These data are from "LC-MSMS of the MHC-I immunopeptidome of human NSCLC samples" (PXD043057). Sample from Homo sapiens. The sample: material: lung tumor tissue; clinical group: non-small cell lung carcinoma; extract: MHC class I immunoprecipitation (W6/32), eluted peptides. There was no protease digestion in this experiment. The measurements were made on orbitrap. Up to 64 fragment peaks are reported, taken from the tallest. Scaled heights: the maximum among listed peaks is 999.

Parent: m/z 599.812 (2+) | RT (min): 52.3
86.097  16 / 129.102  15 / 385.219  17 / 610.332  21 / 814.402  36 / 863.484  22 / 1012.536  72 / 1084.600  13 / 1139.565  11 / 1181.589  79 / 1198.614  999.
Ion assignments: 814.40 = y6, 385.22 = b3 +RVE, 610.33 = b5 +PQ, 863.48 = b7 +PR, 1198.61 = parent
Best match: RVEPQPRMW
Assignment confidence: 0.90
Not ruled out: none
Modified residues: none
Elemental formula: C53H83N17O13S
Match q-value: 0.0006
Source protein: Junctional cadherin 5-associated protein (JCAD, Q9P266)
Position in protein: 889-897
Measured neutral mass: 1197.609 Da
Order taken from the database: R1-E3, P4-Q5, P6-R7, M8-W9